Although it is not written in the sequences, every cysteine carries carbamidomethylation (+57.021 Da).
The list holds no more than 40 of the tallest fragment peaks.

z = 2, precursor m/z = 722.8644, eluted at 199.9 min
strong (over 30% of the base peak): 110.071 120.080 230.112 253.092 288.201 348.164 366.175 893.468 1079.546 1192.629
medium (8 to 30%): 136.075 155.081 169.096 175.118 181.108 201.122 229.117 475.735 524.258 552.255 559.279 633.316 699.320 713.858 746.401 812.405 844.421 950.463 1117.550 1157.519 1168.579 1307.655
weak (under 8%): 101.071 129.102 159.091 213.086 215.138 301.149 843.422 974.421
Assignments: 175.118 y1 +R, 288.201 y2 +I, 633.316 y5 +TED, 746.401 y6 +L, 893.468 y7 +F, 1079.546 y8 +W, 1192.629 y9 +L, 1307.655 y10 +D, 253.092 b2 +HD, 366.175 b3 +L, 552.255 b4 +W, 699.320 b5 +F, 812.405 b6 +L, 1157.519 b9 +TED, 348.164 b3-H2O, 524.258 a4, 713.858 prec-H2O++, 201.122 DL-CO internal, 215.138 LT internal, 229.117 DL internal, 110.071 H immonium, 120.080 F immonium, 159.091 W immonium
Top candidate: HDLWFLTEDIR, near certain, 99%
Theoretical neutral mass: 1443.7147 Da; Explained intensity: 76%; Bond coverage: 8 of 10; Precursor neutral mass: 1443.714 Da; Cleavage: one end was not made by the enzyme; Order not shown by the fragments: T7-D9

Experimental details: Proteolysis: trypsin. Note that the data were acquired on Q Exactive with HCD fragmentation.